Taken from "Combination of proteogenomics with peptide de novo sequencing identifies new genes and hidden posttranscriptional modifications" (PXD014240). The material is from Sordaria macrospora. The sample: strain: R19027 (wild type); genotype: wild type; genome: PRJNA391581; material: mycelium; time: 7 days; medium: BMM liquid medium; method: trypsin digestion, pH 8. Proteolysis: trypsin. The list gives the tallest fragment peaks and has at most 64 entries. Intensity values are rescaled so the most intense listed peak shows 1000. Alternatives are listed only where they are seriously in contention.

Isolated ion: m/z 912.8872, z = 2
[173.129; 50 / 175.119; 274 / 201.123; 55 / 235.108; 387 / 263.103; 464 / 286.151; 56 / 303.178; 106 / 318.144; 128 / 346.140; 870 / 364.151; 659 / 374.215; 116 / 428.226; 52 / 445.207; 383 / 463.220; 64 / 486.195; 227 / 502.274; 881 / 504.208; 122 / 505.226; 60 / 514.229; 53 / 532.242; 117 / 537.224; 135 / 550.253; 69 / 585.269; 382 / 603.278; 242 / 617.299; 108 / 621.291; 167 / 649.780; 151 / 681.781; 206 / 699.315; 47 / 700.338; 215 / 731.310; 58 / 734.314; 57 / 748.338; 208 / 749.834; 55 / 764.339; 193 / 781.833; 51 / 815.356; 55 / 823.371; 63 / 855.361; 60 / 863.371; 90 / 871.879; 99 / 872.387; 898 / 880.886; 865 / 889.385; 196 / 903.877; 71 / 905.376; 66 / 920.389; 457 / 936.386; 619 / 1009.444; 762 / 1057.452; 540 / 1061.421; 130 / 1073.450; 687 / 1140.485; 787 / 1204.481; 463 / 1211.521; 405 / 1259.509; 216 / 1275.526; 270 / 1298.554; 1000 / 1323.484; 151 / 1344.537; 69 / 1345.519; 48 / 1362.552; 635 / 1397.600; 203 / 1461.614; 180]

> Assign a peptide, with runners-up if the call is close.
DFTVSAMHGDM(+15.99)DQAQR (secure)

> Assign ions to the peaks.
y1+ (175.119), y2+ (303.178), y3+ (374.215), y4+ (502.274), y5+ (617.299), y6+ (764.339), y8+ (936.386), y9+ (1073.450), y9++ (537.224), y10+ (1204.481), y11+ (1275.526), y12+ (1362.552), y12++ (681.781), y13+ (1461.614), y13++ (731.310), y14++ (781.833), y15++ (855.361), b2+ (263.103), b3+ (364.151), b4+ (463.220), b5+ (550.253), b6+ (621.291), b8+ (889.385), b10+ (1061.421), b12+ (1323.484), y2-NH3+ (286.151), y6-CH4SO+ (700.338), y8-CH4SO+ (872.387), y9-CH4SO+ (1009.444), y9-CH4SO++ (505.226), y10-CH4SO+ (1140.485), y11-CH4SO+ (1211.521), y12-CH4SO+ (1298.554), y12-H2O+ (1344.537), y12-NH3+ (1345.519), y12-CH4SO++ (649.780), y13-CH4SO++ (699.315), y14-CH4SO++ (749.834), y15-CH4SO++ (823.371), b3-H2O+ (346.140), b4-H2O+ (445.207), b5-H2O+ (532.242), b6-H2O+ (603.278), b7-H2O+ (734.314), b12-CH4SO+ (1259.509), a2+ (235.108), prec-CH4SO++ (880.886), prec-H2O++ (903.877), int(TV-CO) (173.129), int(TV) (201.123)

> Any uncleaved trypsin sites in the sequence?
No missed sites.

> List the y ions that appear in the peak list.
y1, y2, y3, y4, y5, y6, y8, y9, y10, y11, y12, y13, y14 and y15.

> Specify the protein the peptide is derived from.
ATP-dependent RNA helicase eIF4A (SMACR_00367, A0A8S8ZRD4), residues 287 to 302.